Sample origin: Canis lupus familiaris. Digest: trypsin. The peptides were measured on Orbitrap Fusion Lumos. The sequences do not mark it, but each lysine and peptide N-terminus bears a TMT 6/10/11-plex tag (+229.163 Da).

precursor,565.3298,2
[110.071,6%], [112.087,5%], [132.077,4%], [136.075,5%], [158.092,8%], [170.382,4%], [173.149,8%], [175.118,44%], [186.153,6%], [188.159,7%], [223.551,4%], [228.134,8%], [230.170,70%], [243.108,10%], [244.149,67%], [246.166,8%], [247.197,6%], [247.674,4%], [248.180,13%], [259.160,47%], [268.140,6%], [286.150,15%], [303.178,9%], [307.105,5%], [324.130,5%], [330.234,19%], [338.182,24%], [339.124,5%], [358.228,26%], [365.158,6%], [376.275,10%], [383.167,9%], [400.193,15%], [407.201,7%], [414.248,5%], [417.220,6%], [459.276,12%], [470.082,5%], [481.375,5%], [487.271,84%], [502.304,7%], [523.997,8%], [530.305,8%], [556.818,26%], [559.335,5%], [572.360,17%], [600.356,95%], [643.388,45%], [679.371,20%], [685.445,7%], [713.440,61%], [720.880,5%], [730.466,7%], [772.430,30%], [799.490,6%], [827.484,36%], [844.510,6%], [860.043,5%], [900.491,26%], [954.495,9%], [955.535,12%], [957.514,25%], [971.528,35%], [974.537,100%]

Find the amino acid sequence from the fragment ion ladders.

Charge 2+ and m/z 565.3298 put the neutral mass of the precursor at 1128.645 Da.

y fragments, read from the C-terminus, starting with one water and one proton (19.018):
y1 175.118: +156.100 = R
y2 303.178: +128.060 = Q
y3 417.220: +114.042 = N
y4 530.305: +113.085 = L/I
y5 643.388: +113.083 = L/I
y6 772.430: +129.042 = E
Remaining mass between the last y ion and MH+: 357.22 = Q with the terminal +229.16

b ions in order from the N-terminus, measured from a proton (1.007):
b1 358.228: +357.221 = Q with the terminal +229.16
b2 487.271: +129.043 = E
b3 600.356: +113.085 = L/I
b4 713.440: +113.084 = L/I
b5 827.484: +114.044 = N
b6 955.535: +128.051 = Q
Final b -> MH+ less water: 156.11 = R

Peptide match QELLNQR; calc. mass 1128.645 Da. Caveat: nothing in these steps tells L from I.

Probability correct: 99%
Peaks accounted for: b3 = 600.356, b2 = 487.271, tag ion = 230.170, b4 = 713.440, y5 = 643.388, y1 = 175.118, b5 = 827.484, y6 = 772.430, b1 = 358.228, parent-NH3 2+ = 556.818, a1 = 330.234, a3 = 572.360, y3-NH3 = 400.193, y2-NH3 = 286.150, a2 = 459.276, b6 = 955.535, internal NQ = 243.108, y2 = 303.178, y1-NH3 = 158.092, internal LN = 228.134, y4 = 530.305, a4 = 685.445, y3 = 417.220, a5 = 799.490, imm. R-NH3 = 112.087